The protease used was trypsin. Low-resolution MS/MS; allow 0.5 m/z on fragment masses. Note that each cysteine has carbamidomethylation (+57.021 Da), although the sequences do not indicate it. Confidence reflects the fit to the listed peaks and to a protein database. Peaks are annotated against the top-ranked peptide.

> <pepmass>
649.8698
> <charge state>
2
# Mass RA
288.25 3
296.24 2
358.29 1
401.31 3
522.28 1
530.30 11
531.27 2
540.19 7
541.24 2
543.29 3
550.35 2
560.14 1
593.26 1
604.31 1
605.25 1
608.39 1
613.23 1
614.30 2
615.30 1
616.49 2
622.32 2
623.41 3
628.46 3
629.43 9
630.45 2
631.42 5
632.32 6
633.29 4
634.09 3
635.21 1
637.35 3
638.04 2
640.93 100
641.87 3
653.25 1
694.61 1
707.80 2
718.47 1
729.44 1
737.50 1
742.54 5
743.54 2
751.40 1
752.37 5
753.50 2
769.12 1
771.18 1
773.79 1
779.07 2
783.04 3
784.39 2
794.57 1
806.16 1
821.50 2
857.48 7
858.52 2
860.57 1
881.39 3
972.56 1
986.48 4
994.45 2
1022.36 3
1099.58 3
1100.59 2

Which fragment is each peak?
288.25	y2 +LR
401.31	y3 +I
530.30	y4 +E
629.43	y5 +V
742.54	y6 +L
857.48	y7 +D
986.48	y8 +E
1099.58	y9 +L
550.35	y9 2+
540.19	b5-NH3
752.37	b7-NH3
881.39	b8-NH3
994.45	b9-NH3
640.93	p-H2O 2+
531.27	y4 iso1
541.24	b5-NH3 iso1
630.45	y5 iso1
743.54	y6 iso1
753.50	b7-NH3 iso1
858.52	y7 iso1
1100.59	y9 iso1

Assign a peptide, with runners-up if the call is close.
QALEDLVEILR [0.99]

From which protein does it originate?
T-complex protein 1 subunit gamma (CGI_10004346, K1R466), residues 129 to 139 (not unique: other genes encoding it, 1).

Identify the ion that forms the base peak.
Peak m/z 640.93 -> p-H2O 2+: the whole peptide after loss of water.

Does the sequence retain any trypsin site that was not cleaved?
No, none.

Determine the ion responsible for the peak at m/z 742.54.
m/z 742.54 is labelled y6, which refers to the last 6 residues (LVEILR), charge 1+.